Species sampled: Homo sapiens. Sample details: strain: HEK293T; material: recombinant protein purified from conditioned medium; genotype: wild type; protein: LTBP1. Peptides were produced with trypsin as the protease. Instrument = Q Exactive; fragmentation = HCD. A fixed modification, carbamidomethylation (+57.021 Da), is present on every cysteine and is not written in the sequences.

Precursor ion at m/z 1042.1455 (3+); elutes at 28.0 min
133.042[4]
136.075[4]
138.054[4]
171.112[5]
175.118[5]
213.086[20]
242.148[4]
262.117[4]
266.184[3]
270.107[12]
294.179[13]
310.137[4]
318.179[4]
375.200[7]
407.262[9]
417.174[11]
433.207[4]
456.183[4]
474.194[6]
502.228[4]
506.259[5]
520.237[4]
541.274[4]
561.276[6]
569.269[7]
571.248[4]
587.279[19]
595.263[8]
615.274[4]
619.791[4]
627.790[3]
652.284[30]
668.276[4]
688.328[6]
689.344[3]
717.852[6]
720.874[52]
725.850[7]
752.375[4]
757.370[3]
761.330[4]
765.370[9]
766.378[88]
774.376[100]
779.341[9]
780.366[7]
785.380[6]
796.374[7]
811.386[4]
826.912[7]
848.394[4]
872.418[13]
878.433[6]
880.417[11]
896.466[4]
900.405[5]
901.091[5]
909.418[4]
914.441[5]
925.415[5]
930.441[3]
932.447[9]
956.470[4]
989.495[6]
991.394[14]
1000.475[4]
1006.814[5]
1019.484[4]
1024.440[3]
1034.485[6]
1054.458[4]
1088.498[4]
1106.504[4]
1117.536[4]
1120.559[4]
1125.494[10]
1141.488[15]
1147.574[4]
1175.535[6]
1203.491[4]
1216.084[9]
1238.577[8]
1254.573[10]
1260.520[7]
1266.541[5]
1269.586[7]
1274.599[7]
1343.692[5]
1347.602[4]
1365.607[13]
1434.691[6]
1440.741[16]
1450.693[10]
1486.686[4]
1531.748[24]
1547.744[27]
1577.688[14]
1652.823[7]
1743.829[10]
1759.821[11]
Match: unknown
Precursor neutral mass: 3123.415 Da